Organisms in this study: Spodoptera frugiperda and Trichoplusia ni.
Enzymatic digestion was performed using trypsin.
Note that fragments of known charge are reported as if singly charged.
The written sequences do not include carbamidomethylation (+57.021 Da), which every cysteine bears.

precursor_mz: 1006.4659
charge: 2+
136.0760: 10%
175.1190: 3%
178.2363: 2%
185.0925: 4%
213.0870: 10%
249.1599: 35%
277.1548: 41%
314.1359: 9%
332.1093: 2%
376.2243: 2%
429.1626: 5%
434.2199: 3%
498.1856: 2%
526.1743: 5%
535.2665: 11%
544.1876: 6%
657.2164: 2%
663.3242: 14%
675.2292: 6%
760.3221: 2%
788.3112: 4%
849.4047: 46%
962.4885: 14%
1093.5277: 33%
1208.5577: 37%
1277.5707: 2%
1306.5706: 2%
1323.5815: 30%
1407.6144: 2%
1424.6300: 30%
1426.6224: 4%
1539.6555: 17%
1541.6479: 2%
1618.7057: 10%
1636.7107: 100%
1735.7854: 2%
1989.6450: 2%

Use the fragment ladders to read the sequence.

Precursor m/z 1006.4659 at 2+ works out to 2010.917 Da neutral mass.

In the y series, reading runs from the C-terminus and begins at water plus a proton (19.018):
y1 175.1190: +156.1012 = R
y3 434.2199: +259.1009 = a gap, perhaps C(+57.02) + V, or M + Q
y4 535.2665: +101.0466 = T
y5 663.3242: +128.0577 = Q
y6 849.4047: +186.0805 = W
y7 962.4885: +113.0838 = L/I
y8 1093.5277: +131.0392 = M
y9 1208.5577: +115.0300 = D
y10 1323.5815: +115.0238 = a mass that would fit D
y11 1424.6300: +101.0485 = T
y12 1539.6555: +115.0255 = D
y13 1636.7107: +97.0552 = P
y14 1735.7854: +99.0747 = V
From the end of the y ladder to the whole peptide (MH+): 276.14 = a gap, perhaps L/I + Y

From the N-terminus, the b series, with one proton (1.007) as its origin:
b2 277.1548: +276.1475 = a gap, perhaps L/I + Y
b3 376.2243: +99.0695 = V

Putting the steps together: [gap 276.1475]VPDT[gap 115.0238]DMLWQT[gap 259.1009]R. This is not a full sequence. Mass does not tell L from I, so L stands for either.

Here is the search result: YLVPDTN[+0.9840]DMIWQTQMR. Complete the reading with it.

276.1475 Da is YL, whose residues add up to 276.147.
115.0238 Da is N[+0.9840], whose residues add up to 115.027.
259.1009 Da is QM, whose residues add up to 259.099.
Total: 2010.918 Da calculated, 2010.917 Da from the precursor.

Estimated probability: 0.99
Identified fragments: {"imm Y": 136.0760, "y1": 175.1190, "int. PD-CO": 185.0925, "int. PD": 213.0870, "a2": 249.1599, "b2": 277.1548, "int. PDT": 314.1359, "int. DTN[+0.9840]": 332.1093, "b3": 376.2243, "int. PDTN[+0.9840]": 429.1626, "y3": 434.2199, "y4": 535.2665, "int. PDTN[+0.9840]D": 544.1876, "y5": 663.3242, "int. PDTN[+0.9840]DM": 675.2292, "y6": 849.4047, "y7": 962.4885, "y8": 1093.5277, "y9": 1208.5577, "y10": 1323.5815, "y11-NH3": 1407.6144, "y11": 1424.6300, "y12": 1539.6555, "y13-H2O": 1618.7057, "y13": 1636.7107, "y14": 1735.7854}